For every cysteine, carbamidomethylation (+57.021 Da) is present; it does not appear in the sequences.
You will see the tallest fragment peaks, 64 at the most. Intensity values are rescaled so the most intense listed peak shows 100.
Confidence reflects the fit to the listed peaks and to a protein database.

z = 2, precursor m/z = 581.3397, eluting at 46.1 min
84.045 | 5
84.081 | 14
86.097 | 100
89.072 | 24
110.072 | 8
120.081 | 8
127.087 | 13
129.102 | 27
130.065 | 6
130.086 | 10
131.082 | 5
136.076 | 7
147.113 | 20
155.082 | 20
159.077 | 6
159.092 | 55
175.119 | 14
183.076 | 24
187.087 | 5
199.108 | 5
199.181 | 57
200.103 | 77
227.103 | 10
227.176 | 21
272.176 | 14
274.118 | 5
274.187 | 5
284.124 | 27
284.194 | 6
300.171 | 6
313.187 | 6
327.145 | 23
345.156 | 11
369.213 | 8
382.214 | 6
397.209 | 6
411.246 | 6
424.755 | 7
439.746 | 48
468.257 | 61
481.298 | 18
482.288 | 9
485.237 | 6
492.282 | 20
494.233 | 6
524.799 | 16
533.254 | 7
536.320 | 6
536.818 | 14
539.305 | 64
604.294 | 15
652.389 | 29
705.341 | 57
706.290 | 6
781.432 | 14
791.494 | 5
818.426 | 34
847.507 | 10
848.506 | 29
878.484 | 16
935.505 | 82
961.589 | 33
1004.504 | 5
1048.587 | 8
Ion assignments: {"y1 +R": 175.119, "y2 +V": 274.187, "y3 +H": 411.246, "y4 +A": 482.288, "y5 +G": 539.305, "y6 +I": 652.389, "y7 +E": 781.432, "y8 +P": 878.484, "y8(2+)": 439.746, "y9 +G": 935.505, "y9(2+)": 468.257, "y10 +L": 1048.587, "y10(2+)": 524.799, "b2 +IL": 227.176, "b3 +G": 284.194, "y7-18(2+)": 382.214, "b5-18": 492.282, "a2": 199.181, "internal-GP-28": 127.087, "internal-GP": 155.082, "internal-PE-28": 199.108, "internal-PE": 227.103, "internal-GPE": 284.124, "internal-LGPE": 397.209, "imm E-18": 84.045, "imm L/I": 86.097, "imm H": 110.072}
Matches:
1. ILGPEIGAHVR [0.99]
Modifications: none | Share of listed intensity explained: 52% | Cleavages seen: 10 of 10 | Residues the ladder does not order: none

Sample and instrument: The material is from Methylocystis hydrogenophila. Conditions of this sample: strain: SC2; material: cells. The protease used was trypsin. Spectrometer: Q Exactive.